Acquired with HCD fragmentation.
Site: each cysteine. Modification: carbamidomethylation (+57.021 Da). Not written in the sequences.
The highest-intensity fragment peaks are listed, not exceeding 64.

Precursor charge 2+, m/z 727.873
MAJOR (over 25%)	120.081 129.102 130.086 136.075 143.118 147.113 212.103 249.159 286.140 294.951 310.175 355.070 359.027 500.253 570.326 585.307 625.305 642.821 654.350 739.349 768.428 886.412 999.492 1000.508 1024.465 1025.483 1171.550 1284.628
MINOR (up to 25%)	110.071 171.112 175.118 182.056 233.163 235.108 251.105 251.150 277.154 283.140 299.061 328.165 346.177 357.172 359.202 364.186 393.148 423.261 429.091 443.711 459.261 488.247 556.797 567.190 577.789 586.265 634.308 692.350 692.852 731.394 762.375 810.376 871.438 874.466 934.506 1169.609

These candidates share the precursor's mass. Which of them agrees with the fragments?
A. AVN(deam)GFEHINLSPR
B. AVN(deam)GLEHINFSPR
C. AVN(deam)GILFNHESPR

Answer: C

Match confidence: 99%
Assigned peaks: 642.821: y(11)++, 120.081: Imm-F, 886.412: y(7)+, 999.492: y(8)+, 143.118: a(2)+, 585.307: y(10)++, 1284.628: y(11)+, 739.349: y(6)+, 625.305: y(5)+, 500.253: y(8)++, 286.140: b(3)+, 110.071: Imm-H, 488.247: y(4)+, 171.112: b(2)+, 1169.609: y(10)+, 359.202: y(3)+, 443.711: y(7)++, 692.852: y(12)++ isotope, 175.118: y(1)+, 634.308: y(11)-NH3++, 556.797: y(9)++, 692.350: y(12)++